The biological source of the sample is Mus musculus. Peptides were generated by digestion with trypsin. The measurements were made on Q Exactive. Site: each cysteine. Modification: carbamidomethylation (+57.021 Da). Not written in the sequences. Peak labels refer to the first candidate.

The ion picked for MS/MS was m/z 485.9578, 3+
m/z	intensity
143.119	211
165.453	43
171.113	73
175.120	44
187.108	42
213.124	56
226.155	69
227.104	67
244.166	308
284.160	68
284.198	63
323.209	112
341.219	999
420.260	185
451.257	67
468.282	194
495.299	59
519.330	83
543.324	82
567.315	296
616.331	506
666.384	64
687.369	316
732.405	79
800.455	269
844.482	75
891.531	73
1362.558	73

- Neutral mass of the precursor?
  It is 1454.852 Da, since (m/z − 1.00728) × 3 gives that value.

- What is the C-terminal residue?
  Lysine (K)

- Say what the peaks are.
  y2 = 244.166 | y3 = 341.219 | y3(2+) = 171.113 | y5 = 567.315 | y5(2+) = 284.160 | y6 = 666.384 | y8 = 891.531 | y10(2+) = 543.324 | b4 = 468.282 | y2-H2O = 226.155 | y3-H2O = 323.209 | b4-NH3 = 451.257 | int(EP) = 227.104 | int(PPPK) = 420.260 | int(PPPKV) = 519.330

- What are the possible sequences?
  KIEPPPKVPEPPK (near certain)
Likely also present: AVIAPSGVEK, 2+, precursor 485.78. Ions: b3 = 284.198 | y6 = 616.331 | y7 = 687.369 | y8 = 800.455